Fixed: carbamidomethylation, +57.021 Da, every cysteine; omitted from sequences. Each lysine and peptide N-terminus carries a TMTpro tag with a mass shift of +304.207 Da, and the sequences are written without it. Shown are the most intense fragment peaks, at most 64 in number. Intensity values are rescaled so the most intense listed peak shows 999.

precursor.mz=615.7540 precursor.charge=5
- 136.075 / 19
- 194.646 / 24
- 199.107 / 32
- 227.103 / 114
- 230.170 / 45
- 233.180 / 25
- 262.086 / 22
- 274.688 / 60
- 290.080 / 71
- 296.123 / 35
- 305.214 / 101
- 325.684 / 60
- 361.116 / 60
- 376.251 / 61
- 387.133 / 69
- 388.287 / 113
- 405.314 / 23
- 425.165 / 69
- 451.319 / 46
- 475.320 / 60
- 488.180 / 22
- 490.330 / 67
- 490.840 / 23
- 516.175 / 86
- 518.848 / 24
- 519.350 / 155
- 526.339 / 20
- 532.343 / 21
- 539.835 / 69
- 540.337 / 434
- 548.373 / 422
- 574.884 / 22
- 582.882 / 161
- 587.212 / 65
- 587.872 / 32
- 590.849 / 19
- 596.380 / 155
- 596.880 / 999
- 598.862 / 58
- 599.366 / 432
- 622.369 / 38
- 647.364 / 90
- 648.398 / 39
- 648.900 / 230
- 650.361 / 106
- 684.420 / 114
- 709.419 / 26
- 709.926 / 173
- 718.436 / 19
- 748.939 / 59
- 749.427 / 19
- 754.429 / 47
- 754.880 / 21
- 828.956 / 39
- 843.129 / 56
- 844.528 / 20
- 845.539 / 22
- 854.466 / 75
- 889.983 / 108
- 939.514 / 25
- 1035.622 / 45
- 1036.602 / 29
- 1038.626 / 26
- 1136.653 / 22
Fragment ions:
451.319 → y1
548.373 → y2
274.688 → y2^2
490.840 → y3^2
519.350 → y4^2
599.366 → y5^2
648.900 → y6^2
684.420 → y7^2
748.939 → y8^2
828.956 → y9^2
376.251 → b1
475.320 → b2
532.343 → b3
647.364 → b4
540.337 → b5^2
596.880 → b6^2
709.926 → b8^2
854.466 → b10^2
889.983 → b11^2
939.514 → b12^2
843.129 → b15^3
590.849 → y5-NH3^2
587.872 → b6-H2O^2
199.107 → int(PE-CO)
227.103 → int(PE)
262.086 → int(EC-CO)
290.080 → int(EC)
361.116 → int(CEA)
387.133 → int(PEC)
490.330 → int(GK)
516.175 → int(PECE)
587.212 → int(PECEA)
650.361 → int(CGK)
718.436 → int(GDKL)
749.427 → int(VCGK)
305.214 → whole tag
Leading candidate: AVGDKLPECEAVCGKPK
Chance of being right: 99%
Modifications: only the fixed ones
Chemical formula: C110[13C]28H232N26[15N]8O38S2
Mass error: -2.4 ppm
Share of listed intensity explained: 78%
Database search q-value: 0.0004
Neutral mass: 3073.734 Da

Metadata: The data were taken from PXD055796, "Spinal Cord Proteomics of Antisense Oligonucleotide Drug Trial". Source organism: Homo sapiens. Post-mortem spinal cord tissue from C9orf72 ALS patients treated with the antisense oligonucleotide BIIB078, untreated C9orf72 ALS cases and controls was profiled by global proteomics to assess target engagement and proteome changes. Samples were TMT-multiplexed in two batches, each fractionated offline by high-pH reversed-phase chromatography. The sample: run type: fraction series; material: spinal cord tissue; extract: high-pH reversed-phase peptide fraction; fraction: 05. Proteins were cut into peptides with trypsin. These are HCD spectra acquired on Orbitrap Astral.